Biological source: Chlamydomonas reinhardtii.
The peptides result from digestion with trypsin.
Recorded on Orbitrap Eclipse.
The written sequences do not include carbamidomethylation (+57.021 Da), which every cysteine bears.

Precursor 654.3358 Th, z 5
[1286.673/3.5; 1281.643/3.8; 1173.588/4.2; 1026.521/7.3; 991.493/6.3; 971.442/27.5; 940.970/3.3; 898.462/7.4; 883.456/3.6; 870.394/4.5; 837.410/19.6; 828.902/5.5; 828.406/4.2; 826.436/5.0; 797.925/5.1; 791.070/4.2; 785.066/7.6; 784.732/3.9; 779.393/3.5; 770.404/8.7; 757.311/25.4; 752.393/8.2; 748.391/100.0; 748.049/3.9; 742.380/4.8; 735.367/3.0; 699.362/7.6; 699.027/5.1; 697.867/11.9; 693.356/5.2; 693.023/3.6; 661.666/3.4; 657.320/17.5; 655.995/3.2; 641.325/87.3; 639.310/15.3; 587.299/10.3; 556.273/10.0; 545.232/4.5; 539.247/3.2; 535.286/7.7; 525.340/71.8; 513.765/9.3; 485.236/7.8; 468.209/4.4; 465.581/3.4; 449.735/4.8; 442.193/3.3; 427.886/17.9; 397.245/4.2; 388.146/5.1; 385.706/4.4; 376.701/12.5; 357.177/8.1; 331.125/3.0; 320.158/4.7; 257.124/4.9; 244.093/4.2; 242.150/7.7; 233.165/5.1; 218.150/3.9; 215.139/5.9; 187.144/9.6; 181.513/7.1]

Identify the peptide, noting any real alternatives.
QDLQATLQQFITDNGVTLPDGTRDDPPLAK - 0.99

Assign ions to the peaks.
y2 (218.150), y5 (525.340), y10++ (535.286), y12 (1281.643), y12++ (641.325), y12+++ (427.886), y13++ (697.867), y13+++ (465.581), y14++ (748.391), y15++ (797.925), y16++ (826.436), y17++ (883.456), y18++ (940.970), y19++ (991.493), y20+++ (699.027), y21+++ (748.049), b2 (244.093), b3 (357.177), b4 (485.236), b5 (556.273), b6 (657.320), b7 (770.404), b8 (898.462), b9 (1026.521), b10 (1173.588), b11 (1286.673), b4-NH3 (468.209), b5-NH3 (539.247), b6-H2O (639.310), b7-H2O (752.393), int TL-CO (187.144), int TL (215.139), int LQ (242.150), int QQ (257.124), int TDN (331.125), int TDNG (388.146), y20+++ 13C (699.362)

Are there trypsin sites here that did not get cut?
1 (after R23).

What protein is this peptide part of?
Dynein beta chain, flagellar outer arm (ODA4, Q39565), residues 1032 to 1061 (not unique: other genes encoding it, 1).

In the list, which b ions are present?
b2, b3, b4, b5, b6, b7, b8, b9, b10 and b11.

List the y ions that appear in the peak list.
y2, y5, y10, y12, y13, y14, y15, y16, y17, y18, y19, y20 and y21.